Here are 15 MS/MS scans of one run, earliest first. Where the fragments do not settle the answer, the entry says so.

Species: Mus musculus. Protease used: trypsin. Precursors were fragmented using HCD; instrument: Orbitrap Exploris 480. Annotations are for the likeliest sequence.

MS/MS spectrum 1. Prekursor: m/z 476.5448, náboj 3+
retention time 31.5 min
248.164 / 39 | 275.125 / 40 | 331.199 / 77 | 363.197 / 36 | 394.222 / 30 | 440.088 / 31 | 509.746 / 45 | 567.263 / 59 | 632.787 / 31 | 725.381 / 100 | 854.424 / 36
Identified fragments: 509.75 y8++, 567.26 y9++, 632.79 y10++
Rank 1: YMDSREDEQVR (prob. 0.90)
Mods: none; Chemical formula: C57H90N18O23S; Observed mass: 1426.613 Da

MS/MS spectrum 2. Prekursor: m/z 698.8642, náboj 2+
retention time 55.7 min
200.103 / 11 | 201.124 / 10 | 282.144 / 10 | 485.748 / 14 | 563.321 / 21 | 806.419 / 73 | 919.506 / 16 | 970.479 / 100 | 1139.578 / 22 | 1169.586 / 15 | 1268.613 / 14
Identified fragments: 806.42 y7, 919.51 y8, 1139.58 y10, 1268.61 y11
Rank 1: KEGYIPSNYVAR (prob. 0.90)
Mods: none; Chemical formula: C63H97N17O19; Observed mass: 1395.714 Da

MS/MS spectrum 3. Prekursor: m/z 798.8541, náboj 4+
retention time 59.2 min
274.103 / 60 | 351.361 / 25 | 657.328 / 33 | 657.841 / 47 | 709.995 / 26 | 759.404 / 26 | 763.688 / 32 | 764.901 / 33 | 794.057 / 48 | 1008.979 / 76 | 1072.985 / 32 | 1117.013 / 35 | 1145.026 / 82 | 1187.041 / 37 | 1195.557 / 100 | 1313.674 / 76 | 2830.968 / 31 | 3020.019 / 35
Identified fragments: 274.10 b3, 657.33 y11++, 759.40 y6, 763.69 y20+++, 764.90 y13++, 1008.98 y17++, 1072.99 y18++, 1145.03 y20++, 1187.04 y21-NH3++, 1195.56 y21++, 1313.67 y11
Rank 1: SDAEEDGVTGSQDEEDSKPKAEEDEILNR (prob. 0.90)
Mods: none; Chemical formula: C127H202N36O60; Observed mass: 3191.387 Da

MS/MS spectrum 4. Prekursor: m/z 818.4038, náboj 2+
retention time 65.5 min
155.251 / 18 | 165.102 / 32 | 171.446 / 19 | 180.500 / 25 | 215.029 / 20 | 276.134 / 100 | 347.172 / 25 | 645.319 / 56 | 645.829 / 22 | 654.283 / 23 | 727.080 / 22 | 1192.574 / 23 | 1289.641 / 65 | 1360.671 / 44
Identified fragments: 276.13 b2, 347.17 b3, 645.32 y11++, 1192.57 y10, 1289.64 y11, 1360.67 y12
Rank 1: FQAPSGEEKESWIK (prob. 0.60)
Observed mass: 1634.793 Da

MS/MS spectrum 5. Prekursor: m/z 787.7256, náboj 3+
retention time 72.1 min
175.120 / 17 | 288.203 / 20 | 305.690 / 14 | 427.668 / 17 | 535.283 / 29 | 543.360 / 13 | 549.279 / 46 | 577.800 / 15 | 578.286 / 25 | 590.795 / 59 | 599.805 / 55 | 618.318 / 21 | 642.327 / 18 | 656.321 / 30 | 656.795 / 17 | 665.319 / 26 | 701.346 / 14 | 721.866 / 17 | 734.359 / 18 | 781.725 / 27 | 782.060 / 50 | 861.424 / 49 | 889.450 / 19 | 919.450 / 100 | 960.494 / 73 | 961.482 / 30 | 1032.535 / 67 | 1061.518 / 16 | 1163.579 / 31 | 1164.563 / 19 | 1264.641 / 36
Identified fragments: 175.12 y1, 288.20 y2, 549.28 b9++, 590.80 b10-H2O++, 599.81 b10++, 656.32 b11-H2O++, 665.32 b11++, 701.35 y12++, 721.87 b12++, 734.36 y6, 781.73 prec-H2O+++, 782.06 prec-NH3+++, 861.42 b7, 919.45 y8, 960.49 b8, 1032.54 y9, 1163.58 y10, 1264.64 y11
Rank 1: LGQYRNEVHTMLGQSTEEIR (prob. 0.90)
Mods: none; Chemical formula: C99H161N31O34S; Observed mass: 2360.155 Da

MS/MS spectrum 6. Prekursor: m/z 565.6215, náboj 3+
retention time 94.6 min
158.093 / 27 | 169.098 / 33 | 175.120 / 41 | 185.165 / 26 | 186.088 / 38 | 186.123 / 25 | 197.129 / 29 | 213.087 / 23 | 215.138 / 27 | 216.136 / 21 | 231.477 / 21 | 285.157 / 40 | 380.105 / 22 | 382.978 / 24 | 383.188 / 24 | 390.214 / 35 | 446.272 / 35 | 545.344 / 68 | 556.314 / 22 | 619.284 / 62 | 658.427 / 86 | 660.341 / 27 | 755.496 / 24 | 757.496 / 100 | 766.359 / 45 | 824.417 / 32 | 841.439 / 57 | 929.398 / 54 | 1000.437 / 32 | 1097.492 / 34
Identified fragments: 158.09 a2, 175.12 y1, 186.09 b2, 285.16 b3, 390.21 y3, 619.28 y5, 766.36 y6, 929.40 y7, 1000.44 y8, 1097.49 y9
Rank 1: NAVITVPAYFNDSQR (prob. 0.99)
Mods: none; Chemical formula: C75H115N21O24; Observed mass: 1693.843 Da

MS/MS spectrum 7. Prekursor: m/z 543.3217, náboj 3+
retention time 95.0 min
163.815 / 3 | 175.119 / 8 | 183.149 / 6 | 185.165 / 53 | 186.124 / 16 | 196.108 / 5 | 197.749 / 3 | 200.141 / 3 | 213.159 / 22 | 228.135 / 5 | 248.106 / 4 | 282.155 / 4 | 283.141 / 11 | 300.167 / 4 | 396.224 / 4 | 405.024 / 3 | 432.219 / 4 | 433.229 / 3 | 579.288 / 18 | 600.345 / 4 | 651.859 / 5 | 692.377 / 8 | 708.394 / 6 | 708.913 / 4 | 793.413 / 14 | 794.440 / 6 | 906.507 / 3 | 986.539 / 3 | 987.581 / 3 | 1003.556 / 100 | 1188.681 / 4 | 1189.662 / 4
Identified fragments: 175.12 y1, 185.17 a2, 186.12 internal-GK, 200.14 internal-IN-CO, 213.16 b2, 228.14 internal-IN, 300.17 internal-NGK, 432.22 y3, 579.29 y4, 651.86 y11++, 692.38 y5, 708.39 y12++, 793.41 y6, 906.51 y7, 986.54 y8-NH3, 1003.56 y8, 1188.68 y10
Rank 1: LVINGKPITIFQER (prob. 0.99)
Mods: none; Chemical formula: C75H126N20O20; Observed mass: 1626.943 Da

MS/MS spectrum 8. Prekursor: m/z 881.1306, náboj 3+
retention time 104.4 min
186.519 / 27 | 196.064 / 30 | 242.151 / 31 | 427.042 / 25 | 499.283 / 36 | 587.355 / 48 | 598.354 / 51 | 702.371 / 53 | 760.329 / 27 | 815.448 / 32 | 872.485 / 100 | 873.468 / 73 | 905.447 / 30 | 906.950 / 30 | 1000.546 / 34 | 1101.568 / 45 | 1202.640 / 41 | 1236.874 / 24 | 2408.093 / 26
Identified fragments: 242.15 internal-LAG, 499.28 b5, 587.36 y5, 598.35 b6, 702.37 y6, 815.45 y7, 872.49 y8, 905.45 b19-NH3++, 1000.55 y9, 1202.64 y11
Rank 1: VDKGVVPLAGTDGETTTQGLDGLLER (prob. 0.90)
Mods: none; Chemical formula: C112H189N31O42; Observed mass: 2640.370 Da

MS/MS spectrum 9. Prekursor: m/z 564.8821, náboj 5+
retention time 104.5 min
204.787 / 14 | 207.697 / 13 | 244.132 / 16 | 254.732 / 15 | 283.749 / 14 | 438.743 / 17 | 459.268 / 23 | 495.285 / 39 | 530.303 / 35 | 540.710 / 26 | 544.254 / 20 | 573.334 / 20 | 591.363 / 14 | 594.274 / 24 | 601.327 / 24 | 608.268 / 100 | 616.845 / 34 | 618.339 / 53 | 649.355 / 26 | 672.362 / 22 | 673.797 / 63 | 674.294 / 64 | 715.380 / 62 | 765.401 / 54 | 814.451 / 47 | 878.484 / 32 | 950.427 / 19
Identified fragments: 244.13 internal-SGV, 438.74 y8++, 495.29 y9++, 573.33 y11++, 608.27 b10++, 616.85 y12++, 649.36 y6, 672.36 y13-H2O++, 673.80 b11++, 674.29 b11++ isotope
Rank 1: TREGNDLYHEMIESGVINLKDATSK (prob. 0.90)
Mods: none; Chemical formula: C119H194N34O43S; Observed mass: 2819.374 Da

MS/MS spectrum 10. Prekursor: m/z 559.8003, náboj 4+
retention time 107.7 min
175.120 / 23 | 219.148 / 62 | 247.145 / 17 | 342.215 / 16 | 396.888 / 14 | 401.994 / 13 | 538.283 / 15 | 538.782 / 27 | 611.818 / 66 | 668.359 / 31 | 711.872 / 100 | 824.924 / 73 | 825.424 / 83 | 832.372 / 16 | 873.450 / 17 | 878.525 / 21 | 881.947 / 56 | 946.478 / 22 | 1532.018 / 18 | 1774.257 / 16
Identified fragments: 175.12 y1, 219.15 a2, 247.15 b2, 342.22 internal-VKN, 538.28 y8++, 611.82 y9++, 668.36 y10++, 711.87 y11++, 824.92 y13++, 825.42 y13++ isotope, 881.95 y14++
Rank 1: VFVKNPESLFLLEEMRER (prob. 0.90)
Mods: none; Chemical formula: C101H162N26O29S; Observed mass: 2235.172 Da

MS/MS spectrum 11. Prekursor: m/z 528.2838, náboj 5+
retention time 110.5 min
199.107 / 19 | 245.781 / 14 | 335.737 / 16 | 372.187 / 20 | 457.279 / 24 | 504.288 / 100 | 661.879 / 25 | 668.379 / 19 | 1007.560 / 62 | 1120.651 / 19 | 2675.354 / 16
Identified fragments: 457.28 b5, 504.29 y8++, 661.88 y11++, 668.38 y5, 1007.56 y8, 1120.65 y9
Rank 1: LKGSAPSDMLDSLTTIPELKDHLR (prob. 0.60)
Observed mass: 2636.383 Da

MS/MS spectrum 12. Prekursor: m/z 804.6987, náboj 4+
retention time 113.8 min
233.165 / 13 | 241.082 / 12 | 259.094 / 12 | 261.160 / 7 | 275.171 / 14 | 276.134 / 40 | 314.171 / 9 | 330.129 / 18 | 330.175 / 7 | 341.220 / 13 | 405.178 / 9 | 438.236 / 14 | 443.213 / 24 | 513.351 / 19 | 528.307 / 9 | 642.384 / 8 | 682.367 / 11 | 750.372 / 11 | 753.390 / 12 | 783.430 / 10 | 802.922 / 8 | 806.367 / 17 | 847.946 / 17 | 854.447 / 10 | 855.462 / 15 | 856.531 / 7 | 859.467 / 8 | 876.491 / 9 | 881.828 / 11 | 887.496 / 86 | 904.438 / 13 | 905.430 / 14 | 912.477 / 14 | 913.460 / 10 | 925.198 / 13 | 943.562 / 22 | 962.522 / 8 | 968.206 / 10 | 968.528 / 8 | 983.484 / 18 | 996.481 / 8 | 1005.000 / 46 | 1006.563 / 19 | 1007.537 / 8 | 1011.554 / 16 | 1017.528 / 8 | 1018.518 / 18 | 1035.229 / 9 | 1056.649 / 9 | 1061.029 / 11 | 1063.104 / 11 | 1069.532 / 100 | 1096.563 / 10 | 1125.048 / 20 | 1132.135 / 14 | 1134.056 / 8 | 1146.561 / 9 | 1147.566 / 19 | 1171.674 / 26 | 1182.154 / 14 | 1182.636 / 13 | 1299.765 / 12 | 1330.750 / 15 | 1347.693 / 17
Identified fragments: 314.17 b3, 330.13 internal-AEE, 341.22 internal-LNL, 443.21 b4, 513.35 y4, 642.38 y5, 682.37 b19+++, 856.53 y7, 887.50 y24+++, 925.20 y25+++, 943.56 y8, 968.21 y26+++, 1006.56 y18++, 1056.65 y9, 1063.10 y19++, 1171.67 y10, 1182.15 y21++, 1299.77 y11, 1330.75 y24++
Rank 1: LAEELPSLTHLNLSGNNLKDISTLEPLKR (prob. 0.90)
Mods: none; Chemical formula: C141H239N39O46; Observed mass: 3214.766 Da

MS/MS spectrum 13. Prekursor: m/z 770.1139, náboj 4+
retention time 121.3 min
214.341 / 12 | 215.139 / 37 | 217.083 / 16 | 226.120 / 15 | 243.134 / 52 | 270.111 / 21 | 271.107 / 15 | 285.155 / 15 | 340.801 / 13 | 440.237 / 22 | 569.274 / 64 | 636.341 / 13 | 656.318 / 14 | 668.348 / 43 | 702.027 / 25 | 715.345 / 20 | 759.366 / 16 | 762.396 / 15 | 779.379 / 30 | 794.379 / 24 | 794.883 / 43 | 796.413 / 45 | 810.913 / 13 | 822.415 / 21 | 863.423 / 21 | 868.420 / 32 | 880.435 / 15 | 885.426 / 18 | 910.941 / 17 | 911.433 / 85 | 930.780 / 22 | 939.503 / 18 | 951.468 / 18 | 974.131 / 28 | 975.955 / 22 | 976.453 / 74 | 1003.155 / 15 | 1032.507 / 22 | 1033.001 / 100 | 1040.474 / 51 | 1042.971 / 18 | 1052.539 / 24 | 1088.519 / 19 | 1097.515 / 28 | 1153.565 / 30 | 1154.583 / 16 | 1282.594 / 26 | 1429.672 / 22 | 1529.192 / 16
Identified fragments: 270.11 b3-H2O, 440.24 y3, 569.27 y4, 668.35 y5, 715.35 y11++, 779.38 y6-NH3, 796.41 y6, 822.42 y13++, 863.42 y21+++, 911.43 y7, 930.78 y23+++, 1040.47 y8, 1153.57 y9, 1282.59 y10, 1429.67 y11
Rank 1: ASESDAEIKDMKETIFELEDQVEQHR (prob. 0.90)
Mods: none; Chemical formula: C129H205N35O50S; Observed mass: 3076.426 Da

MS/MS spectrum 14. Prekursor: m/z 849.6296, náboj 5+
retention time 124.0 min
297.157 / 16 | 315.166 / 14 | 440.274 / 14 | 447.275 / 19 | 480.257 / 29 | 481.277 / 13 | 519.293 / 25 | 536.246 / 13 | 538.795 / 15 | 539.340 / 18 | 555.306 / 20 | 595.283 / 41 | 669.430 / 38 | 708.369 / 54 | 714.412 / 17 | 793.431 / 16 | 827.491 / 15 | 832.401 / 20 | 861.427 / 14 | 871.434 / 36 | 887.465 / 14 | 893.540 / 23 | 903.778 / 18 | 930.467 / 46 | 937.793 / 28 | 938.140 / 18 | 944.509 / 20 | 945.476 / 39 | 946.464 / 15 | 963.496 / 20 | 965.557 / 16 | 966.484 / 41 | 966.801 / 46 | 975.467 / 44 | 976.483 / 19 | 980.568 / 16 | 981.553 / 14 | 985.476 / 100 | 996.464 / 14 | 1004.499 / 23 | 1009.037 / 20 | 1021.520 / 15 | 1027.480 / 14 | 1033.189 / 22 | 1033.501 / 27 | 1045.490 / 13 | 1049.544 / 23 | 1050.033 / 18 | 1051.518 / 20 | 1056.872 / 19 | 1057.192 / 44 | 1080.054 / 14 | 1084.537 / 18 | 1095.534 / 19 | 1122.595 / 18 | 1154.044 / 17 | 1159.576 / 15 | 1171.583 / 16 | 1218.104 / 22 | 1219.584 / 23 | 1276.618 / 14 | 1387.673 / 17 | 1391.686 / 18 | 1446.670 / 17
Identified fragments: 315.17 internal-IGGS, 440.27 y3, 447.28 y8++, 536.25 b4, 539.34 y4, 555.31 y10++, 832.40 b8-H2O, 893.54 y8, 903.78 y22+++, 930.47 y16++, 945.48 b9-H2O, 963.50 b9, 966.48 y24+++, 980.57 y9, 1033.19 y26+++, 1056.87 y27+++, 1080.05 y18++, 1387.67 y12
Rank 1: YSVWIGGSILASLSTFQQM(ox)WISKQEYDESGPSIVHRK (prob. 0.90)
Mods: oxidation on M19; Chemical formula: C192H291N49O58S; Observed mass: 4243.112 Da

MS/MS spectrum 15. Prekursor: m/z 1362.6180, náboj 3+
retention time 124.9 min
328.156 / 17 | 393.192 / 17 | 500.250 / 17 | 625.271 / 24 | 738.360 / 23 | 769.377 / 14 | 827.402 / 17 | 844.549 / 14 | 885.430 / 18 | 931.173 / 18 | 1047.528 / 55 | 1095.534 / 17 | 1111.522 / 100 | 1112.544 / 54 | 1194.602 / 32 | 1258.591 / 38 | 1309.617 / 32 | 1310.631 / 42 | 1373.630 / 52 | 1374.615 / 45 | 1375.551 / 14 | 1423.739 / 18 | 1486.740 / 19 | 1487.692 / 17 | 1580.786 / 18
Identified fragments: 393.19 y3, 500.25 b5, 625.27 y5, 738.36 y6, 827.40 b8, 885.43 y7, 1047.53 y9-CH4SO, 1111.52 y9, 1194.60 y10-CH4SO, 1258.59 y10, 1309.62 y11-CH4SO, 1310.63 y11-CH4SO isotope, 1373.63 y11
Rank 1: SLGQNPTEAELQDMINEVDADGNGTIDFPEFLTMM(ox)AR (prob. 0.75) or SLGQNPTEAELQDMINEVDADGNGTIDFPEFLTM(ox)MAR (prob. 0.15)
Too few site-determining ions to place the modification firmly.
Observed mass: 4084.832 Da